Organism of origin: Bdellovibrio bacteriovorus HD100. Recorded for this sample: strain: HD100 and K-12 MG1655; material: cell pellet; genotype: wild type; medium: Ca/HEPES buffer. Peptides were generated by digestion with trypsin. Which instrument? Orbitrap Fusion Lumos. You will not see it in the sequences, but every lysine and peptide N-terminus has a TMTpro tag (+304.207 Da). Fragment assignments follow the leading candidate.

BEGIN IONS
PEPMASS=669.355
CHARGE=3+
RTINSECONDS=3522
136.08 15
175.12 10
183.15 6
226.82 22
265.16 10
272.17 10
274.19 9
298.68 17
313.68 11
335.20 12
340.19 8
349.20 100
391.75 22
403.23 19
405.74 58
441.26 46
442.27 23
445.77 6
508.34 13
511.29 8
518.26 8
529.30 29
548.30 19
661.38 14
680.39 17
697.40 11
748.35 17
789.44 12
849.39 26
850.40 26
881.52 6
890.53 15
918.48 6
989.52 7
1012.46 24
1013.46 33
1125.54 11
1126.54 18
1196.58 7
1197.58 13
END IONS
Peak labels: 175.12 is y1 +R, 403.23 is y3 +VE, 518.26 is y4 +D, 748.35 is y6 +TE, 849.39 is y7 +T, 1012.46 is y8 +Y, 1125.54 is y9 +L, 1196.58 is y10 +A, 442.27 is b1 +H, 529.30 is b2 +S, 265.16 is b2²⁺, 313.68 is b3²⁺ +P, 697.40 is b4 +A, 349.20 is b4²⁺, 405.74 is b5²⁺ +L, 881.52 is b6 +A, 441.26 is b6²⁺, 680.39 is b10²⁺, 511.29 is b2-H2O, 340.19 is b4-H2O²⁺, 136.08 is Imm-Y, 850.40 is y7 isotope
Best hit: HSPALALYTTEDVER
P(correct): 0.99
Alternative assignments: none
Elemental formula: C82[13C]7H141N21[15N]2O29; Calculated monoisotopic mass: 2005.0441 Da; Matched intensity: 66%; Bond coverage: 13 of 14; Source protein: Predicted exonuclease of the beta-lactamase family (Bd2036, Q6MLH4); Organism: Bdellovibrio bacteriovorus; Order not shown by the fragments: V13-E14